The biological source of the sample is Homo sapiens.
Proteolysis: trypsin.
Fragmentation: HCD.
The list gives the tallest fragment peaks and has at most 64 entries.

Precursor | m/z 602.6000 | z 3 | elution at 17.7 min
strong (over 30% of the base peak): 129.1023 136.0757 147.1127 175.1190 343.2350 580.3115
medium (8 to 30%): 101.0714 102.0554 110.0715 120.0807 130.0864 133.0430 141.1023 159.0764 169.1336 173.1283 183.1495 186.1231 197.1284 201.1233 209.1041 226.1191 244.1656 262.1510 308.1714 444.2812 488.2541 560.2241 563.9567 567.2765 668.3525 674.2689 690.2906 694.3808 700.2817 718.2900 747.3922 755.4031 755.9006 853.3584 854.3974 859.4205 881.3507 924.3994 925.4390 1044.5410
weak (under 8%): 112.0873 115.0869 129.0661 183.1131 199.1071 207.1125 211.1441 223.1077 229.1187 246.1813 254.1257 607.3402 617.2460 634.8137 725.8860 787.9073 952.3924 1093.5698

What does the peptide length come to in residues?
15 residues long.

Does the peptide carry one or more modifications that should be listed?
Yes, it carries carbamylation on the N-terminus and carbamidomethylation on C9.

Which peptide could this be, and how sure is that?
1) [Carbamyl]-NRMDGTYAC[Carbamidomethyl]SYTPVK, probability 0.90

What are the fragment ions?
ion	m/z
y(1)	147.11
y(2)	246.18
y(3)	343.24
y(4)	444.28
y(5)	607.34
y(6)	694.38
y(7)	854.40
y(8)	925.44
b(4)	560.22
b(5)	617.25
b(6)	718.29
b(7)	881.35
b(8)	952.39
y(1)-H2O	129.10
y(1)-NH3	130.09
b(6)-H2O	700.28
a(7)	853.36
a(8)	924.40
imm(R-NH3)	112.09
imm(C(cam))	133.04
imm(Y)	136.08